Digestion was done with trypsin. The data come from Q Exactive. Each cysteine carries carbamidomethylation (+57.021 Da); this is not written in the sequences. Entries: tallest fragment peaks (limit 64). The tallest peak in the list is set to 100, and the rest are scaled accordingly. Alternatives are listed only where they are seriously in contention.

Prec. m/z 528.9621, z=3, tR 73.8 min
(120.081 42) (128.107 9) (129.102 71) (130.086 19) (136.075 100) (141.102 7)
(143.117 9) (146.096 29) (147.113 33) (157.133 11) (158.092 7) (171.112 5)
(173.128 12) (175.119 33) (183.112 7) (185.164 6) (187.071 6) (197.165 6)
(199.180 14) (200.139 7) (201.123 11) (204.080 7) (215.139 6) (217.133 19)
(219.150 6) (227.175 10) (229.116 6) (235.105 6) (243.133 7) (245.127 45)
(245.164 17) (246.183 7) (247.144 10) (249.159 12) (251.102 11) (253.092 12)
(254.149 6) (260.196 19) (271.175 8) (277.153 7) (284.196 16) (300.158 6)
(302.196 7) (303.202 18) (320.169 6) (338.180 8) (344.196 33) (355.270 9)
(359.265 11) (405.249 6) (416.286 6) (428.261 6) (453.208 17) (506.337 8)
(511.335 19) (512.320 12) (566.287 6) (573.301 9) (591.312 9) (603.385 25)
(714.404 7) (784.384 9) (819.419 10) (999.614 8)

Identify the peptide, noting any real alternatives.
KYIEGLDYPFVIK (prob. 99%)

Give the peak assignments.
120.08 = imm(F), 129.10 = y1-18, 130.09 = y1-17, 136.08 = imm(Y), 147.11 = y1, 260.20 = y2, 302.20 = y5(2+), 344.20 = internal PFV, 359.27 = y3, 405.25 = b3, 506.34 = y4, 573.30 = b5-18, 591.31 = b5, 603.39 = y5, 819.42 = b7

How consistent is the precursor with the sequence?
The calculated m/z comes out at 528.9606, for an error of +2.9 ppm.

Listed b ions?
b3, b5 and b7.

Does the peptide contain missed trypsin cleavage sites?
Number missed: 1, directly after K1.

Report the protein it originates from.
Phosphoribosylamine--glycine ligase (purD, Q73N88), residues 137 to 149.